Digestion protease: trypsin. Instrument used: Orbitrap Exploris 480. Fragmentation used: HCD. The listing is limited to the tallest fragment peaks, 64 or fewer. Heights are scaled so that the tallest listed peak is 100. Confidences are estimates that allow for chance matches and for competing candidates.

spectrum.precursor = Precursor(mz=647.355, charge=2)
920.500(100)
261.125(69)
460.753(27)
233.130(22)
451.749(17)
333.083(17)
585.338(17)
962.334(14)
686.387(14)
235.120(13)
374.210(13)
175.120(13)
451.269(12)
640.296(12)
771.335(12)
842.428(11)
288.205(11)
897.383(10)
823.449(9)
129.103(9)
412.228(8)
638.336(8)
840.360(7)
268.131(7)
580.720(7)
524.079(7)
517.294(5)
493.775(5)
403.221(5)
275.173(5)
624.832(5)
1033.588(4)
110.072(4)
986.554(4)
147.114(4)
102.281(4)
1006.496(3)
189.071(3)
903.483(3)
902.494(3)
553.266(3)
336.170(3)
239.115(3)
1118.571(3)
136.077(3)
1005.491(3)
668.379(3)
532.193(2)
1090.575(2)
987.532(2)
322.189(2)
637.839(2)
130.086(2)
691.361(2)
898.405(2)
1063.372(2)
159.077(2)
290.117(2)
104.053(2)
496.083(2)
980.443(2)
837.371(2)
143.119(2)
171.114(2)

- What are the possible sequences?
  - PYIPHTPAEIR - 0.99

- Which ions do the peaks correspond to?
  * 175.120 = y1 +R
* 288.205 = y2 +I
* 585.338 = y5 +PAE
* 686.387 = y6 +T
* 823.449 = y7 +H
* 412.228 = y7²⁺
* 920.500 = y8 +P
* 460.753 = y8²⁺
* 1033.588 = y9 +I
* 517.294 = y9²⁺
* 261.125 = b2 +PY
* 374.210 = b3 +I
* 1006.496 = b9
* 668.379 = y6-H2O
* 403.221 = y7-H2O²⁺
* 902.494 = y8-H2O
* 451.749 = y8-H2O²⁺
* 691.361 = b6-H2O
* 233.130 = a2
* 235.120 = int. PH
* 239.115 = int. HT
* 336.170 = int. PHT
* 110.072 = H immonium
* 136.077 = Y immonium

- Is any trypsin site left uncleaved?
  Missed cleavages: none.

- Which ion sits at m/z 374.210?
  The annotation at m/z 374.210 is b3, which stands for the first 3 residues (PYI), charge 1+.